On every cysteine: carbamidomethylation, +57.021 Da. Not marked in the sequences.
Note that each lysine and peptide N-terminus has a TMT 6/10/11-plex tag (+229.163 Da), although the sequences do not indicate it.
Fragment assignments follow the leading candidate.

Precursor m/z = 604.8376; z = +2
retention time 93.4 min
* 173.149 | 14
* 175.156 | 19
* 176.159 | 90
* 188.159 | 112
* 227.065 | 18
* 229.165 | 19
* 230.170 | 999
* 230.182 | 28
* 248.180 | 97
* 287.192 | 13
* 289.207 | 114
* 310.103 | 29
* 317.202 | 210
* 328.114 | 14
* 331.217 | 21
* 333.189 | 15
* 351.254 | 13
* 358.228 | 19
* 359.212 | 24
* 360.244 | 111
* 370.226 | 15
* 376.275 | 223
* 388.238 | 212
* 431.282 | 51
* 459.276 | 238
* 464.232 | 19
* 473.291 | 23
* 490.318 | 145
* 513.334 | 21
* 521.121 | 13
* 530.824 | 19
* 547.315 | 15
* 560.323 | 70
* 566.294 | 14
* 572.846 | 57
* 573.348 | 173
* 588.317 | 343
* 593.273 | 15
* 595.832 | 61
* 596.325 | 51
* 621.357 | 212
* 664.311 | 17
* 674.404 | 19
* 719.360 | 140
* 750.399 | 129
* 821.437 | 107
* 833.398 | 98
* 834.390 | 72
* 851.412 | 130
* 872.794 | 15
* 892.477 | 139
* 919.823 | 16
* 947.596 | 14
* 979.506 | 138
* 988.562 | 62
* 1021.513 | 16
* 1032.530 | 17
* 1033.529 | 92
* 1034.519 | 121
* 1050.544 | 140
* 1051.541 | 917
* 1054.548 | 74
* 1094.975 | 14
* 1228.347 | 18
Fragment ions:
| m/z | ion |
|---|---|
| 376.275 | y1 |
| 490.318 | y2 |
| 621.357 | y3 |
| 750.399 | y4 |
| 821.437 | y5 |
| 892.477 | y6 |
| 317.202 | b1 |
| 388.238 | b2 |
| 459.276 | b3 |
| 588.317 | b4 |
| 719.360 | b5 |
| 833.398 | b6 |
| 473.291 | y2-NH3 |
| 370.226 | b2-H2O |
| 289.207 | a1 |
| 360.244 | a2 |
| 431.282 | a3 |
| 560.323 | a4 |
| 595.832 | precursor-H2O^2+ |
| 596.325 | precursor-NH3^2+ |
| 230.170 | intact tag |
Ranking:
1) SAAEMNK: 99%
Precursor mass error: -2.5 ppm; Protein: Breast carcinoma-amplified sequence 1 (BCAS1, O75363); Observed mass: 1207.661 Da; Order not fixed by the main ion series: none

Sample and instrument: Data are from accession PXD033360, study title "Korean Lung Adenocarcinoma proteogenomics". Species: Homo sapiens. Sample details: material: lung tissue; clinical group: never-smoker lung adenocarcinoma without EGFR or ALK alteration; extract: tryptic peptides, high-pH reversed-phase fraction, global proteome; fraction: 13. Proteolysis: trypsin. Instrument: Q Exactive; fragmentation: HCD.